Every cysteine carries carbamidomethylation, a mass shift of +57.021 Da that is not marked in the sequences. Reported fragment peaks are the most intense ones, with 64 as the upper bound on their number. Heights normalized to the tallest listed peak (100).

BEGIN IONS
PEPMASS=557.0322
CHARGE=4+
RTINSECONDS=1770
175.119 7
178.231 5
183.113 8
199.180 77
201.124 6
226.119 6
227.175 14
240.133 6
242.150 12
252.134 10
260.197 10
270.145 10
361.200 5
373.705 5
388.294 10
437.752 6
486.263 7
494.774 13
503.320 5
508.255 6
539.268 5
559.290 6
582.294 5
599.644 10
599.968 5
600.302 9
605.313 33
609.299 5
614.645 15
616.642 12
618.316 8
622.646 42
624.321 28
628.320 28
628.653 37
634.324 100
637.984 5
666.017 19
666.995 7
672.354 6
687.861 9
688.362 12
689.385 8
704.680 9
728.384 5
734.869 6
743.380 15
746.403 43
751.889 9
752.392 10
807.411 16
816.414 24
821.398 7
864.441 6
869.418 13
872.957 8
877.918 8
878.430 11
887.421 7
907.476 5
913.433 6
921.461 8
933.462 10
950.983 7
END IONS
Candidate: WRQGASGGSGGAGPAGIAGAAAGAGGR
Probability: 60%
Ions assigned:
175.119  y1
559.290  y7
877.918  y24 2+
887.421  b9
869.418  b21 2+
933.462  b23 2+

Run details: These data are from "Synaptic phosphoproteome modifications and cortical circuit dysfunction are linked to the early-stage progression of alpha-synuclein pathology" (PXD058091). The sample was obtained from Mus musculus. Conditions of this sample: strain: C57; material: sensorimotor cortex homogenate; treatment: alpha-synuclein preformed fibrils; time: 3 months post-injection; extract: phosphopeptide enrichment (PolyMAC). Proteins were subjected to digestion with trypsin. Tandem mass spectra were obtained on Orbitrap Fusion Lumos by means of HCD fragmentation.